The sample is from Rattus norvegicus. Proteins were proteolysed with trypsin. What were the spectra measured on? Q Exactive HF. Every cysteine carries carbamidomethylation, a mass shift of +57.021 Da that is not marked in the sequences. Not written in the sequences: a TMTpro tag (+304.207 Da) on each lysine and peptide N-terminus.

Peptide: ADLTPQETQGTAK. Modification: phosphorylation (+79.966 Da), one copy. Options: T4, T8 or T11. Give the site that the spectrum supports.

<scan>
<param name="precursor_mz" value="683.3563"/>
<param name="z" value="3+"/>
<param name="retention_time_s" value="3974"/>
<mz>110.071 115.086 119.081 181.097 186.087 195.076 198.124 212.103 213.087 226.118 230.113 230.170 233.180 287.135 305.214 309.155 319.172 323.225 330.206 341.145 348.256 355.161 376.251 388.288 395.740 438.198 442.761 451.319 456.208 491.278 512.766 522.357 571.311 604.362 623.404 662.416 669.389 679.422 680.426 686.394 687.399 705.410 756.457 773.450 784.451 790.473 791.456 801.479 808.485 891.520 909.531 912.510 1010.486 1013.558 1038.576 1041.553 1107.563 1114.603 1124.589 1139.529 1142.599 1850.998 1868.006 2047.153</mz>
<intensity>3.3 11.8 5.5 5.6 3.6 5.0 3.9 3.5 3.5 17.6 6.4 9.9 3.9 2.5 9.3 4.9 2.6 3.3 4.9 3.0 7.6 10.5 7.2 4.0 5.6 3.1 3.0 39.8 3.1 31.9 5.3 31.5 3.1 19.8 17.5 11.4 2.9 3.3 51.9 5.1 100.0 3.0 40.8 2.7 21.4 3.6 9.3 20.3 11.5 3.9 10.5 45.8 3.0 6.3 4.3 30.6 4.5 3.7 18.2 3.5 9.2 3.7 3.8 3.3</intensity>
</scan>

Result: site T4, ADLT[+79.9663]PQETQGTAK. Localization to T4 is in line with y_6 at 909.531, y_7 at 1038.576 and b_7 at 1139.529; localization to T8 is not. The site that agrees with y_3 at 623.404, y_4 at 680.426 and y_5 at 808.485 is T4 and not T11.

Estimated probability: 99%
Explained peaks: {"186.09": "int(QG)", "198.12": "int(PQ-CO)", "212.10": "int(TQ-H2O)", "226.12": "int(PQ)", "230.11": "int(TQ)", "287.14": "int(TQG)", "305.21": "tag ion", "348.26": "a_1", "355.16": "int(PQE)", "376.25": "b_1", "395.74": "y_5-H2O^2+", "451.32": "y_1", "456.21": "int(PQET)", "491.28": "b_2", "522.36": "y_2", "604.36": "b_3", "623.40": "y_3", "662.42": "y_4-H2O", "680.43": "y_4", "687.40": "b_4-H3PO4", "784.45": "b_5-H3PO4", "790.47": "y_5-H2O", "791.46": "y_5-NH3", "808.49": "y_5", "891.52": "y_6-H2O", "909.53": "y_6", "912.51": "b_6-H3PO4", "1010.49": "b_6", "1038.58": "y_7", "1041.55": "b_7-H3PO4", "1139.53": "b_7", "1142.60": "b_8-H3PO4"}